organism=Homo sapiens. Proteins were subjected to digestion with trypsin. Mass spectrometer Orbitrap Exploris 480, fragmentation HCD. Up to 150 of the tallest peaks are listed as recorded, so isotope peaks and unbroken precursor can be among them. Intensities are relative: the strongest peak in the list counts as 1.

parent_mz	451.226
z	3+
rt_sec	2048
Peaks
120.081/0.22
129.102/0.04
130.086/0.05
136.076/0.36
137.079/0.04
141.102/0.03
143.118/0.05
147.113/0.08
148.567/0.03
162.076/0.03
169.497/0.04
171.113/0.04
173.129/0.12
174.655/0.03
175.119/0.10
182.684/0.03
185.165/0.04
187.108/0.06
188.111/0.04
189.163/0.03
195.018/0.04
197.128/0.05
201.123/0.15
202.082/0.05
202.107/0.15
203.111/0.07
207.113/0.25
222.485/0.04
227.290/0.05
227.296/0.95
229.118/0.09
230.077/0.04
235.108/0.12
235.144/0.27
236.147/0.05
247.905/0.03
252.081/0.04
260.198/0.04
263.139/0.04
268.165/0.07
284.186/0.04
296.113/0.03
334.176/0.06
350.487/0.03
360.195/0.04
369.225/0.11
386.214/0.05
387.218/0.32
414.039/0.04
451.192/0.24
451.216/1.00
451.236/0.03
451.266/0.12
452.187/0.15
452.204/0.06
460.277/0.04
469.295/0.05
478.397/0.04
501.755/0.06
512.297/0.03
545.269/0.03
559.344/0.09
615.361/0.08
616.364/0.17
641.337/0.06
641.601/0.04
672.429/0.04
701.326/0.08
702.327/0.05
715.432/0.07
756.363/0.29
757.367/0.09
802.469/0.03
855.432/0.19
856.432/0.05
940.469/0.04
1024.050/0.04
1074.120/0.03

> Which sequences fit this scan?
YVSFVDESHIR
Est. probability: 99%

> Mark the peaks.
120.081,immonium F
136.076,immonium Y
137.079,immonium Y 13C
175.119,y(1)
235.144,a(2)
236.147,a(2) 13C
263.139,b(2)
334.176,VSF internal
501.755,y(8)++
512.297,y(4)
545.269,y(9)++
641.337,y(5)
756.363,y(6)
757.367,y(6) 13C
855.432,y(7)
856.432,y(7) 13C

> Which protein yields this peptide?
P2X purinoceptor 7 (P2RX7, Q99572), residues 400 to 410.

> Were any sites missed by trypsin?
No, none.

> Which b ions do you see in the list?
b2.

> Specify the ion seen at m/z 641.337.
The peak at m/z 641.337 comes from y(5), that is, the last 5 residues (ESHIR), charge 1+.